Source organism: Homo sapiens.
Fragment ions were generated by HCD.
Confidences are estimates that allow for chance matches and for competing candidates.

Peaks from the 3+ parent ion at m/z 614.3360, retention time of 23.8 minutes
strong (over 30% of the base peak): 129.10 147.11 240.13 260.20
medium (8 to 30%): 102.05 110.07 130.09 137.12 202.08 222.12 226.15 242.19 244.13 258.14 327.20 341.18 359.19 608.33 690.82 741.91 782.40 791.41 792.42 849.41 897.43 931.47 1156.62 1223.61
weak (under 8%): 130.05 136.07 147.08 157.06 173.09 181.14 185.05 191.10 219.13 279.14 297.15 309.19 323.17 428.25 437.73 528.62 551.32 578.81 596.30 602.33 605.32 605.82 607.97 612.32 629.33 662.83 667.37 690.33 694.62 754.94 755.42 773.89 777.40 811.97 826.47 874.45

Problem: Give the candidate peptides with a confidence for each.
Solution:
* EKTPKTPKGPSSVEDIK (prob. 0.99)

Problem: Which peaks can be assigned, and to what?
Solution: 102.05 -> a1 | 129.10 -> y1-H2O | 130.09 -> y1-NH3 | 147.11 -> y1 | 226.15 -> internal-PK | 240.13 -> b2-H2O | 242.19 -> y2-H2O | 258.14 -> b2 | 260.20 -> y2 | 309.19 -> internal-KTP-H2O | 327.20 -> internal-KTP | 341.18 -> b3-H2O | 359.19 -> b3 | 428.25 -> internal-TPKT | 437.73 -> y8^2 | 528.62 -> y15^3 | 578.81 -> y11^2 | 608.33 -> precursor-H2O^3 | 629.33 -> y12^2 | 667.37 -> b6-H2O | 741.91 -> y14^2 | 777.40 -> y7 | 782.40 -> b15-H2O^2 | 791.41 -> b15^2 | 792.42 -> y15^2 | 874.45 -> y8 | 931.47 -> y9 | 1156.62 -> y11